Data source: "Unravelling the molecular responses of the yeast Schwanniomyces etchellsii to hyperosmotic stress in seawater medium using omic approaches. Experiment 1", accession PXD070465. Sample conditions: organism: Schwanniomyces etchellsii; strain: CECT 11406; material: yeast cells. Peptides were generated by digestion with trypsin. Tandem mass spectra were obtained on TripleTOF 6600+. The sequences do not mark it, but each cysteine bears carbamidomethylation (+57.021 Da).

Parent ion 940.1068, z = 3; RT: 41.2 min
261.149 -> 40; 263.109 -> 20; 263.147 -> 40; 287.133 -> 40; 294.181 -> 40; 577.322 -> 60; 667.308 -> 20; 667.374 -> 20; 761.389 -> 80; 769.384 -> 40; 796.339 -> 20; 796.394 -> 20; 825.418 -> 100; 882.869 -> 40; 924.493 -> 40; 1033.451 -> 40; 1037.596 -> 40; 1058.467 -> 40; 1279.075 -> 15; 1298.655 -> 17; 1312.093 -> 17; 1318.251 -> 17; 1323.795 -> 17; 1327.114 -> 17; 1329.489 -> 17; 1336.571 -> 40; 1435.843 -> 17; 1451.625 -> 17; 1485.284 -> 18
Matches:
1. YVSAEELHEMFNDESLVFTPWFK (prob. 90%)
PTMs: none; Chemical formula: C132H184N28O39S; Calculated monoisotopic mass: 2817.2996 Da; Error: -0.4 ppm; Share of listed intensity explained: 42%; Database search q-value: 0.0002; Observed mass: 2817.299 Da
Fragment annotation:
ion	m/z
y_2	294.181
y_4	577.322
y_6	825.418
b_15-NH3^2	882.869
y_7	924.493
y_8	1037.596
b_9	1058.467
b_11	1336.571